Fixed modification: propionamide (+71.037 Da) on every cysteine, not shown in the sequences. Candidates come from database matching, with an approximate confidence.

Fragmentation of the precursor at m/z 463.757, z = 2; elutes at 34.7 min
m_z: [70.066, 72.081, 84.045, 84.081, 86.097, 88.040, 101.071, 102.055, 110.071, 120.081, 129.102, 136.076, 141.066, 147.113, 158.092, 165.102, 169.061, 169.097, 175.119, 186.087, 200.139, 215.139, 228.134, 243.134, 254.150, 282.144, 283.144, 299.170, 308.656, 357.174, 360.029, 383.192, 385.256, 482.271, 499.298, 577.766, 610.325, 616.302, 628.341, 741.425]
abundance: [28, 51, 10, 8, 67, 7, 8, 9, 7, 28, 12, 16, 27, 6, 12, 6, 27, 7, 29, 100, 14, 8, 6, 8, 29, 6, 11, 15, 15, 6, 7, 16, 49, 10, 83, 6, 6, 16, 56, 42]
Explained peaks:
Imm-P	70.066
Imm-E-H2O	84.045
Imm-L/I	86.097
Imm-E	102.055
a2	158.092
b2-NH3	169.061
y1	175.119
b2	186.087
internal NL-CO	200.139
internal LE-CO	215.139
internal NL	228.134
internal LE	243.134
b3-NH3	282.144
b3	299.170
internal NLE	357.174
y3	385.256
y4-NH3	482.271
y4	499.298
y5-H2O	610.325
y5	628.341
y6	741.425
Shortlist:
#1 ANLENPLR (prob. 99%)
Formula: C39H67N13O13; Theoretical neutral mass: 925.4981 Da; Matched intensity: 68%; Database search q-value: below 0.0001; Protein match: Pyruvate dehydrogenase protein X component (PDHX, P22439); Protein positions: 492-499; Observed mass: 925.499 Da; Residues the ladder does not order: A1-N2, P6-L7

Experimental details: Origin (species): Bos taurus. Conditions of this sample: strain: German Holstein; material: kidney cortex and medulla; medium: total mixed ration, 15% crude protein. Protease for the digest: trypsin. Mass spectrometer: Q Exactive HF.